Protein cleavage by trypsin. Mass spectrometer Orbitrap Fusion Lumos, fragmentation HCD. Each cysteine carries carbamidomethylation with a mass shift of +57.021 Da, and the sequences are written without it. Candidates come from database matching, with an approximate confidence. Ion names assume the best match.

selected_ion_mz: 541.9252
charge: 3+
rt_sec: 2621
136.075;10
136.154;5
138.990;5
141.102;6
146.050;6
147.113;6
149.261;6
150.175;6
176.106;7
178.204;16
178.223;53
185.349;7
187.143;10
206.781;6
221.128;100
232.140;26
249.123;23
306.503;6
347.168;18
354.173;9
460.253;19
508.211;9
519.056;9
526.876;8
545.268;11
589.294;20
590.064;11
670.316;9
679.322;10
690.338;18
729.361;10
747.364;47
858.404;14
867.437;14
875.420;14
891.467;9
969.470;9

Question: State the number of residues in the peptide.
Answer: 13 residues.

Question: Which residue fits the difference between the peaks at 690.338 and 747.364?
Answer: The residue mass of glycine (G) is 57.021, which matches the gap of 57.026.

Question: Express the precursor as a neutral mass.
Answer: From (m/z − 1.00728) × 3 we get 1622.754 Da.

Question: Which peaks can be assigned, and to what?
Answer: 232.14 is y2, 347.17 is y3, 460.25 is y4, 589.29 is y5, 690.34 is y6, 747.36 is y7, 875.42 is y8, 249.12 is b2, 679.32 is y11-H2O++, 221.13 is a2

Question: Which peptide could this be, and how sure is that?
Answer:
- TFEEK[GG]QGTEIDGR (confident, 99%)

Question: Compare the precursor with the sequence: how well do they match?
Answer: Against the calculated m/z of 541.9252, the error is +0.1 ppm.